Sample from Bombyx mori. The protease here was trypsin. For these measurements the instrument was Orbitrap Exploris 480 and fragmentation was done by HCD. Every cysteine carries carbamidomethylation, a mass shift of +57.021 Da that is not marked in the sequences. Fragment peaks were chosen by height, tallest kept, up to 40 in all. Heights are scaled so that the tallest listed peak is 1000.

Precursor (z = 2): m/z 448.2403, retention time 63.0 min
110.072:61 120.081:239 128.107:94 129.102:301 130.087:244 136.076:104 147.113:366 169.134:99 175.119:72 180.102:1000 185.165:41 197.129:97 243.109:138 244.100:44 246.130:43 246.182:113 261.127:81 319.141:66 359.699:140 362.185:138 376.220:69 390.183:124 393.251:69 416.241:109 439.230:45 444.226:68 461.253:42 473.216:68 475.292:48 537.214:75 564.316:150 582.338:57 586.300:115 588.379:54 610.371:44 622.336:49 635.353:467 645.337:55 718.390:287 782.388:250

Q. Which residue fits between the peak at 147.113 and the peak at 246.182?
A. Taking the difference yields 99.069, in agreement with valine (V), residue mass 99.068.

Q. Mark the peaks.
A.
635.353 y6
147.113 y1
129.102 y1-18
718.390 y7-64
782.388 y7
130.087 y1-17
120.081 imm F
564.316 y5
243.109 int. AGN
586.300 b6-64
246.182 y2
416.241 parent-64(2+)
197.129 b2-64
261.127 b2
376.220 y3-17
393.251 y3
319.141 int. GNF
439.230 parent-18(2+)

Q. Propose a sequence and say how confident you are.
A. IM[+15.9949]AGNFVK (secure, 99%)

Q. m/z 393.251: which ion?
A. The ion observed at m/z 393.251 is y3. It represents the last 3 residues (FVK), charge 1+.